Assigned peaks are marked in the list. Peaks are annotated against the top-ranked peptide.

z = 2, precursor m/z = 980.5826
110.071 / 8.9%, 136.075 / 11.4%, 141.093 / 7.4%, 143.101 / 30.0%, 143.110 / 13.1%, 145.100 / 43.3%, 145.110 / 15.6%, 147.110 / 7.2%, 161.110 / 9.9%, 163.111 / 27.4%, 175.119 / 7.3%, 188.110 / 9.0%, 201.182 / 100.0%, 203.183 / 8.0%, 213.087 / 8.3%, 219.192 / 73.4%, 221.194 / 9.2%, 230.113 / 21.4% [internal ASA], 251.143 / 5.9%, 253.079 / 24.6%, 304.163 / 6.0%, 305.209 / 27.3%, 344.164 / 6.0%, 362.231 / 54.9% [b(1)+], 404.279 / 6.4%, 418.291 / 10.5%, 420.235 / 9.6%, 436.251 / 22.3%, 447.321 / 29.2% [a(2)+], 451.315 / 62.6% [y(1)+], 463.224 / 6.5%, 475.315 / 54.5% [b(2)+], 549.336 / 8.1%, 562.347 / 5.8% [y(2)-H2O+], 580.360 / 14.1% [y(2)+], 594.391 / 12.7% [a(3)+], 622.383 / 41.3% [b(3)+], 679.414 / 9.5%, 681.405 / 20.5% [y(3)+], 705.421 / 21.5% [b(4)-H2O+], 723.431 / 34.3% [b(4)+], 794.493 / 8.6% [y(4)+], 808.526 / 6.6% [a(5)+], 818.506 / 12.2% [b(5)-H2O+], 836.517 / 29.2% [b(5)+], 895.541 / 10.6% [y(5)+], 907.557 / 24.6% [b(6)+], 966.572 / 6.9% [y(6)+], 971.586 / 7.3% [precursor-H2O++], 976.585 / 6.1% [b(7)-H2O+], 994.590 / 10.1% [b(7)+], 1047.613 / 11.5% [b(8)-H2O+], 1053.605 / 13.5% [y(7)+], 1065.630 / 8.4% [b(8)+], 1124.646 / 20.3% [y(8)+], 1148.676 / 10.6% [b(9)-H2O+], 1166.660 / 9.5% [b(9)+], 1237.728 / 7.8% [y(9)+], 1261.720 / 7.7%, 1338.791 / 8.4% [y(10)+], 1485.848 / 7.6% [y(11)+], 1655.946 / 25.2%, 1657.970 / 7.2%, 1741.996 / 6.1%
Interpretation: [iTRAQ8plex]-GLFTIASATLTEK[iTRAQ8plex]
Reliability: 0.99
Could also be: nothing close
Elemental formula: C75[13C]14H150N20[15N]2O26 | Calculated mass: 1959.1502 Da | Precursor mass error: +0.2 ppm | Precursor neutral mass: 1959.151 Da | Termini: one end was not made by the enzyme | Residues the ladder does not order: none

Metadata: This one is from Penaeus vannamei. Digestion of the proteins employed trypsin. Tandem mass spectra were obtained on Q Exactive HF.